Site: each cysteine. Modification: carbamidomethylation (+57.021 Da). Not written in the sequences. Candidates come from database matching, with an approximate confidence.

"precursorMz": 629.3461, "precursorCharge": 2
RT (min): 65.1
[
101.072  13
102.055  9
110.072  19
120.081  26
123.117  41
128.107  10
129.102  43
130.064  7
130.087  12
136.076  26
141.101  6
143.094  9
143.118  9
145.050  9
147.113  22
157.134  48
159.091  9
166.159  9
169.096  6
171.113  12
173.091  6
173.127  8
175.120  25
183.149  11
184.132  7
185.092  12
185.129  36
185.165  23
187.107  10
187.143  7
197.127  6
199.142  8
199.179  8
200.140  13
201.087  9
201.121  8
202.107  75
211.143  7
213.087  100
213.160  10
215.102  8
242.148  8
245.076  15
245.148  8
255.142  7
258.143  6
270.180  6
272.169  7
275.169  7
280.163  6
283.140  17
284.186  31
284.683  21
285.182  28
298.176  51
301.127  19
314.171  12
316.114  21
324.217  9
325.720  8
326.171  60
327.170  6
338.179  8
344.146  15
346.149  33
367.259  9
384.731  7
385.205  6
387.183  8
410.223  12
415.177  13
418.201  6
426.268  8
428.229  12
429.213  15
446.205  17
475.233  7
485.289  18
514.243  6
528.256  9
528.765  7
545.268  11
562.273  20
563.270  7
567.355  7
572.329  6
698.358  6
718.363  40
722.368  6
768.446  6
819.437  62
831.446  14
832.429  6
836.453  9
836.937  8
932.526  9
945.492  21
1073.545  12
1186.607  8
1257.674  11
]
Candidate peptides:
* ALQNLGVSHYR - probable, 85%
* other - unlikely, 15%
Bonds covered: 8 of 10; From protein: Lactase/phlorizin hydrolase (Lct, F8VPT3); Protein positions: 1442-1452; Protein's organism: Mus musculus; Observed mass: 1256.678 Da; Residues whose order the peaks leave open: A1-L2, G6-V7
Assigned peaks: 101.072 [Q immonium], 110.072 [H immonium], 136.076 [Y immonium], 157.134 [a2], 175.120 [y1], 185.129 [b2], 338.179 [y2], 475.233 [y3], 528.765 [y9-NH3(2+)], 562.273 [y4], 718.363 [y6], 831.446 [y7], 945.492 [y8], 1073.545 [y9], 1257.674 [precursor]

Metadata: Organism of origin: Mus musculus. The proteins underwent trypsin digestion. Fragmentation used: HCD.